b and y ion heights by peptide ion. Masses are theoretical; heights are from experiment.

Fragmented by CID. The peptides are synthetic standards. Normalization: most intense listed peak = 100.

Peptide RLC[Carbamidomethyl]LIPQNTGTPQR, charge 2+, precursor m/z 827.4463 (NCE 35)
	998.501/100 [y9]
	656.391/84 [b5]
	1254.662/42 [b11]
	773.390/24 [y7]
	1479.774/20 [b13]
	1111.585/19 [y10]
	1497.784/18 [y13]
	543.307/18 [b4]
	498.276/17 [b8²⁺]
	1384.700/14 [y12]
	400.230/13 [y3]
	881.503/11 [b7]
	995.545/10 [b8]
	659.347/9 [y6]
	1224.670/9 [y11]
	1096.593/8 [b9]
	558.299/7 [y5]
	1153.615/6 [b10]
	753.444/4 [b6]
	501.278/4 [y4]
	692.854/4 [y12²⁺]
	430.223/4 [b3]
	441.255/3 [b7²⁺]
	556.296/3 [y10²⁺]
	387.199/2 [y7²⁺]
	749.396/2 [y13²⁺]
	1351.715/2 [b12]
	901.449/2 [y8]
	270.192/2 [b2]
	577.311/2 [b10²⁺]
	548.800/2 [b9²⁺]
	627.835/1 [b11²⁺]
	740.390/1 [b13²⁺]
	676.361/1 [b12²⁺]
	303.178/1 [y2]
	451.228/1 [y8²⁺]

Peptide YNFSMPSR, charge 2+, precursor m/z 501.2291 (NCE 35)
	724.345/100 [y6]
	577.276/74 [y5]
	359.204/66 [y3]
	278.114/64 [b2]
	425.182/37 [b3]
	490.244/32 [y4]
	643.254/21 [b5]
	838.388/5 [y7]
	512.214/5 [b4]
	362.676/4 [y6²⁺]
	262.151/3 [y2]
	419.697/2 [y7²⁺]
	175.119/2 [y1]
	740.307/1 [b6]
	827.339/1 [b7]
	289.142/1 [y5²⁺]

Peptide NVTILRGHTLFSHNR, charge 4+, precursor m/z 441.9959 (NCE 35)
	550.978/100 [y14³⁺]
	214.119/94 [b2]
	513.253/63 [y4]
	428.250/57 [b4]
	426.221/39 [y3]
	660.321/26 [y5]
	408.883/23 [y10³⁺]
	447.254/22 [b12³⁺]
	626.862/20 [b11²⁺]
	330.664/17 [y5²⁺]
	541.334/17 [b5]
	349.221/10 [b6²⁺]
	553.327/10 [b10²⁺]
	369.221/10 [b10³⁺]
	387.206/10 [y6²⁺]
	315.166/9 [b3]
	669.363/8 [y11²⁺]
	377.732/7 [b7²⁺]
	530.955/6 [b14³⁺]
	213.614/6 [y3²⁺]
	289.162/6 [y2]
	175.119/5 [y1]
	670.378/5 [b12²⁺]
	258.473/5 [y6³⁺]
	297.843/5 [b8³⁺]
	534.770/4 [y9²⁺]
	506.260/4 [y8²⁺]
	492.941/4 [b13³⁺]
	612.821/3 [y10²⁺]
	754.457/3 [b7]
	773.405/3 [y6]
	257.130/1 [y4²⁺]
	697.436/1 [b6]
	220.779/1 [y5³⁺]
	874.453/1 [y7]
	292.156/1 [y7³⁺]
	825.963/1 [y14²⁺]
	145.085/1 [y2²⁺]
	437.730/1 [y7²⁺]

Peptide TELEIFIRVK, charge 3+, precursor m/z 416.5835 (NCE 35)
	509.326/100 [y8²⁺]
	388.263/14 [y6²⁺]
	231.098/9 [b2]
	573.848/9 [y9²⁺]
	452.784/7 [y7²⁺]
	402.282/4 [y3]
	473.224/2 [b4]
	515.366/2 [y4]
	246.181/2 [y2]
	331.721/2 [y5²⁺]
	662.435/2 [y5]
	586.308/2 [b5]
	551.319/2 [b9²⁺]
	147.113/1 [y1]
	344.182/1 [b3]
	775.519/1 [y6]
	258.187/1 [y4²⁺]
	733.377/1 [b6]
	123.594/1 [y2²⁺]
	904.561/1 [y7]

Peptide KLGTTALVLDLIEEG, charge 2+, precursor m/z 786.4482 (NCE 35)
	748.932/100 [b14²⁺]
	1238.772/90 [b12]
	685.424/55 [b7]
	675.320/49 [y6]
	684.411/44 [b13²⁺]
	897.577/39 [b9]
	1125.688/34 [b11]
	1367.814/33 [b13]
	887.472/23 [y8]
	572.340/18 [b6]
	1012.604/17 [b10]
	334.124/16 [y3]
	563.348/15 [b11²⁺]
	619.890/9 [b12²⁺]
	447.209/9 [y4]
	560.293/8 [y5]
	1000.556/7 [y9]
	501.303/4 [b5]
	400.255/3 [b4]
	1172.641/3 [y11]
	506.806/2 [b10²⁺]
	242.186/2 [b2]
	1071.593/2 [y10]
	1330.710/1 [y13]
	343.216/1 [b7²⁺]
	299.208/1 [b3]
	1273.689/1 [y12]
	1443.794/1 [y14]
	449.292/1 [b9²⁺]
	788.404/1 [y7]

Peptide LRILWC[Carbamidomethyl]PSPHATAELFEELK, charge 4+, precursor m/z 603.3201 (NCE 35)
	784.901/100 [y14²⁺]
	421.739/35 [b6²⁺]
	816.919/30 [b14²⁺]
	873.461/14 [b15²⁺]
	665.350/13 [y5]
	523.603/12 [y14³⁺]
	518.282/7 [y4]
	666.356/5 [b11²⁺]
	333.179/5 [y5²⁺]
	576.947/5 [y15³⁺]
	496.361/4 [b4]
	582.643/4 [b15³⁺]
	341.724/4 [b5²⁺]
	389.239/4 [y3]
	389.721/4 [y6²⁺]
	842.471/4 [b6]
	778.435/4 [y6]
	682.440/3 [b5]
	864.917/3 [y15²⁺]
	692.859/3 [y12²⁺]
	544.949/3 [b14³⁺]
	752.398/2 [b13²⁺]
	513.781/1 [b8²⁺]
	717.695/1 [b18³⁺]
	631.666/1 [b16³⁺]
	674.680/1 [b17³⁺]
	714.363/1 [y18³⁺]
	454.242/1 [y7²⁺]
	716.880/1 [b12²⁺]
	260.197/1 [y2]
	946.996/1 [b16²⁺]
	270.192/1 [b2]
	429.891/1 [y11³⁺]
	383.277/1 [b3]
	736.375/1 [y13²⁺]
	957.956/1 [y16²⁺]
	540.285/1 [y9²⁺]
	491.252/1 [y13³⁺]
	501.934/1 [b13³⁺]
	644.333/1 [y11²⁺]
	630.837/1 [b10²⁺]
	1076.038/1 [b18²⁺]
	907.477/1 [y7]
	978.514/1 [y8]
	676.668/1 [y17³⁺]
	478.255/1 [b12³⁺]
	939.523/1 [b7]
	444.573/1 [b11³⁺]
	562.308/1 [b9²⁺]
	420.894/1 [b10³⁺]
	462.242/1 [y12³⁺]
	1079.562/1 [y9]
	1150.599/1 [y10]
	1026.555/1 [b8]
	1123.608/1 [b9]
	1014.498/1 [y17²⁺]
	195.123/1 [y3²⁺]
	1287.658/1 [y11]

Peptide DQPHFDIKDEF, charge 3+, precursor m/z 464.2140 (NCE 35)
	574.275/100 [y9²⁺]
	244.093/17 [b2]
	166.086/13 [y1]
	613.278/4 [b10²⁺]
	341.146/4 [b3]
	651.335/2 [y5]
	538.251/2 [y4]
	457.219/2 [y7²⁺]
	295.129/2 [y2]
	525.748/1 [y8²⁺]
	913.430/1 [y7]
	427.196/1 [b7²⁺]
	766.362/1 [y6]
	478.204/1 [b4]
	548.757/1 [b9²⁺]
	410.156/1 [y3]
	370.654/1 [b6²⁺]
	313.140/1 [b5²⁺]
	326.171/1 [y5²⁺]
	638.304/1 [y10²⁺]
	853.384/1 [b7]
	740.300/1 [b6]
	625.273/1 [b5]
	239.606/1 [b4²⁺]